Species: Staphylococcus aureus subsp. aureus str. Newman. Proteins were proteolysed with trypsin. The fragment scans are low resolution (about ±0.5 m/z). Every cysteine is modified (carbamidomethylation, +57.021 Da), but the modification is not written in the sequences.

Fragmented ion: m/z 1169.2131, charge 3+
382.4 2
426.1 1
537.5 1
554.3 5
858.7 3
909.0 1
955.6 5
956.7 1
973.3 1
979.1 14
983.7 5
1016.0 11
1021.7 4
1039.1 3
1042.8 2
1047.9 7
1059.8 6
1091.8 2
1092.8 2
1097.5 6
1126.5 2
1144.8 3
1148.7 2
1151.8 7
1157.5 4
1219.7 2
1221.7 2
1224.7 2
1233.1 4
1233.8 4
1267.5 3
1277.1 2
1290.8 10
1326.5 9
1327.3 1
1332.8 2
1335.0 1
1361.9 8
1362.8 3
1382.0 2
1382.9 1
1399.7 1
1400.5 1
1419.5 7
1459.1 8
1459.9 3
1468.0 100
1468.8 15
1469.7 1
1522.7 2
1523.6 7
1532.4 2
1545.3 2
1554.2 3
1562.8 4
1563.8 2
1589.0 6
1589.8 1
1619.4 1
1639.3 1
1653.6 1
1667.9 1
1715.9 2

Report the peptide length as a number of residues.
Number of residues: 32.

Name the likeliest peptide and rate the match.
  ESLNQPDAADELEQHIYSMIEHGQTTADLGGK[Label:13C(6)15N(2)] | 99%

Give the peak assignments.
  554.3 b5-H2O
  858.7 y16 2+
  955.6 y10
  956.7 y10 isotope
  979.1 y27 3+
  983.7 y18 2+
  1047.9 y19 2+
  1059.8 y29 3+
  1097.5 y30 3+
  1126.5 y31 3+
  1221.7 y12
  1233.1 y22 2+
  1290.8 y23 2+
  1326.5 y24 2+
  1361.9 y25 2+
  1468.0 y27 2+
  1523.6 b14-NH3
  1562.8 b28 2+
  1589.0 y29 2+

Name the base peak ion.
Peak m/z 1468.0 -> y27 2+: the last 27 residues (PDAADELEQHIYSMIEHGQTTADLGGK), charge 2+.

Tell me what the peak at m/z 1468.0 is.
m/z 1468.0 represents y27 2+, namely the last 27 residues (PDAADELEQHIYSMIEHGQTTADLGGK), charge 2+.